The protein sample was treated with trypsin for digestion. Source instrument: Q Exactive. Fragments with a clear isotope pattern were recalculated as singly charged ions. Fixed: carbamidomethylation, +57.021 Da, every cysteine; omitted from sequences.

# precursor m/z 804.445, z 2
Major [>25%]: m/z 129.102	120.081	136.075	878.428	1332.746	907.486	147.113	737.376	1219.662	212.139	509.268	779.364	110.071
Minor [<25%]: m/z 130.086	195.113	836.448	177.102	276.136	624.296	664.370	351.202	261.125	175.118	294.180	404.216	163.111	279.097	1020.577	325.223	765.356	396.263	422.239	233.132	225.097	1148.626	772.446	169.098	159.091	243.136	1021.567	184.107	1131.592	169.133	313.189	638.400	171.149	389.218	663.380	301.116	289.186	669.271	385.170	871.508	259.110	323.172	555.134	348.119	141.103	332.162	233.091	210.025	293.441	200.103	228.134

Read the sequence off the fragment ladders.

Precursor at m/z 804.445 and 2+, hence neutral mass 1606.875 Da.

Reading the y ions from the C-terminus, with water plus a proton (19.018) as the start:
y1 147.113: +128.095 = K
y2 294.180: +147.067 = F
y3 351.202: +57.022 = G
y4 422.239: +71.037 = A
y5 509.268: +87.029 = S
y6 624.296: +115.028 = D
y7 737.376: +113.080 = L/I
y8 836.448: +99.072 = V
y9 907.486: +71.038 = A
y10 1020.577: +113.091 = L/I
y11 1148.626: +128.049 = Q
y12 1219.662: +71.036 = A
y13 1332.746: +113.084 = L/I
Going from the last y ion to the whole peptide (MH+): 275.14 = a gap that could be F + Q, or K + M(+15.99)

b-ion ladder, read starting at the N-terminus, from a single proton (1.007):
b2 276.136: +275.129 = a gap that could be F + Q, or K + M(+15.99)
b3 389.218: +113.082 = L/I
b 871.508: +482.290 = a gap of unknown composition

That gives [gap 275.129]LAQLAVLDSAGFK; these steps do not settle the rest. L = Leu or Ile.

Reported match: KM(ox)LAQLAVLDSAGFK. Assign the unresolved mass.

275.129 Da is KM(ox), whose residues add up to 275.130.
Whole peptide: calculated 1606.875 Da, measured 1606.875.

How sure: confident
Fragment assignments:
| m/z | ion |
|---|---|
| 120.08 | immonium F |
| 129.10 | y1-H2O |
| 130.09 | y1-NH3 |
| 147.11 | y1 |
| 200.10 | int. AQ |
| 212.14 | b2-CH4SO |
| 233.13 | int. M(ox)L-CO |
| 259.11 | b2-NH3 |
| 261.13 | int. M(ox)L |
| 276.14 | b2 |
| 294.18 | y2 |
| 325.22 | b3-CH4SO |
| 332.16 | int. M(ox)LA |
| 351.20 | y3 |
| 389.22 | b3 |
| 422.24 | y4 |
| 509.27 | y5 |
| 624.30 | y6 |
| 737.38 | y7 |
| 772.45 | p-CH4SO 2+ |
| 836.45 | y8 |
| 871.51 | b8 |
| 907.49 | y9 |
| 1020.58 | y10 |
| 1131.59 | y11-NH3 |
| 1148.63 | y11 |
| 1219.66 | y12 |
| 1332.75 | y13 |